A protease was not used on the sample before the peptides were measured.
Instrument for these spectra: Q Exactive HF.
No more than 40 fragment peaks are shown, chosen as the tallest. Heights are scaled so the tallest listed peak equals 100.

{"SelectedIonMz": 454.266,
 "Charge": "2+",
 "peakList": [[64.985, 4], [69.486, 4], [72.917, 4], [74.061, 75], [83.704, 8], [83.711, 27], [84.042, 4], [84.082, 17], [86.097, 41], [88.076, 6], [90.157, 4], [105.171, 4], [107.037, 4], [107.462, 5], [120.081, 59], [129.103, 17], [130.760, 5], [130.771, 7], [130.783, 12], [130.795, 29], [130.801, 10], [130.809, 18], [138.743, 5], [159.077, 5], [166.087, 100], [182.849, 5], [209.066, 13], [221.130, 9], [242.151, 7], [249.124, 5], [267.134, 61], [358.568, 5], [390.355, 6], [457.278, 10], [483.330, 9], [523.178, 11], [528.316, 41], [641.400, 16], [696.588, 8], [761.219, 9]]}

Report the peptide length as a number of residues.
It has 9 residues.

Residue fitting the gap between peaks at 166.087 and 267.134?
The spacing comes out at 101.047. That corresponds to threonine (T), residue mass 101.048.

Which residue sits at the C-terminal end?
Phenylalanine, symbol F.

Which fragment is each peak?
y1 +F = 166.087, y2 +T = 267.134, b2 +GT = 159.077, b5 +KGL = 457.278, b6 +A = 528.316, b7 +I = 641.400, y2-H2O = 249.124, internal GLA = 242.151, imm(T) = 74.061, imm(K-NH3) = 84.082, imm(L/I) = 86.097, imm(F) = 120.081

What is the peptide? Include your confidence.
1. GTKGLAITF [0.99]

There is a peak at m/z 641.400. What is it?
The annotation at m/z 641.400 is b7, which stands for the first 7 residues (GTKGLAI), charge 1+.